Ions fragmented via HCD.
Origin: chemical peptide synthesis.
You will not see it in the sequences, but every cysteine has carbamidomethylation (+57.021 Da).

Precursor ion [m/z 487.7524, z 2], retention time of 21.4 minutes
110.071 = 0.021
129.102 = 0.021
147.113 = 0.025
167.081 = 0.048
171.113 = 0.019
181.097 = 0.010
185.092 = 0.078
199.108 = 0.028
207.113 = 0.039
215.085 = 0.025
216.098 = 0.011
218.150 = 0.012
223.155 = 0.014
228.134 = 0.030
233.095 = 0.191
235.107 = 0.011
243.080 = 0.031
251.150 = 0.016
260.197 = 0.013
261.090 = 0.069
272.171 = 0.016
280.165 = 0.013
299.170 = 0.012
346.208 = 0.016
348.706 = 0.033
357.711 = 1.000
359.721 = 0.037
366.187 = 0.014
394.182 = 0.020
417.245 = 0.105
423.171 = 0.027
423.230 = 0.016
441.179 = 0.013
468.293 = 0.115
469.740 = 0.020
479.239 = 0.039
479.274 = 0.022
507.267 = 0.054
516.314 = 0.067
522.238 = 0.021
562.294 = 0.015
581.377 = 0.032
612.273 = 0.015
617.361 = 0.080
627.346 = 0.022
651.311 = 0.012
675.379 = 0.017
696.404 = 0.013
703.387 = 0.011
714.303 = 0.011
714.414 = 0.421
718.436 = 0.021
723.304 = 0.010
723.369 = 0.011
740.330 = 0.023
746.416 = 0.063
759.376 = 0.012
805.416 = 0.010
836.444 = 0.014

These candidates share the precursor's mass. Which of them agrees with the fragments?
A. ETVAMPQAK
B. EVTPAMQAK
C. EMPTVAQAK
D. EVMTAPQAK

C; EMPTVAQAK.

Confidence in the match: confident, 99%
Fragment matches:
129.102 y1-H2O
147.113 y1
171.113 internal-VA
181.097 internal-PT-H2O
199.108 internal-PT
218.150 y2
233.095 a2
243.080 b2-H2O
261.090 b2
346.208 y3
348.706 y7-H2O(2+)
357.711 y7(2+)
417.245 y4
423.230 y8(2+)
441.179 b4-H2O
479.239 precursor-NH3(2+)
516.314 y5
617.361 y6
696.404 y7-H2O
714.414 y7
740.330 b7-NH3
Probable co-eluting peptide: VQAINVSSR, 2+, precursor 487.27. Ions: b2 228.134, b3 299.170, y5 562.294, y6 675.379, y7 746.416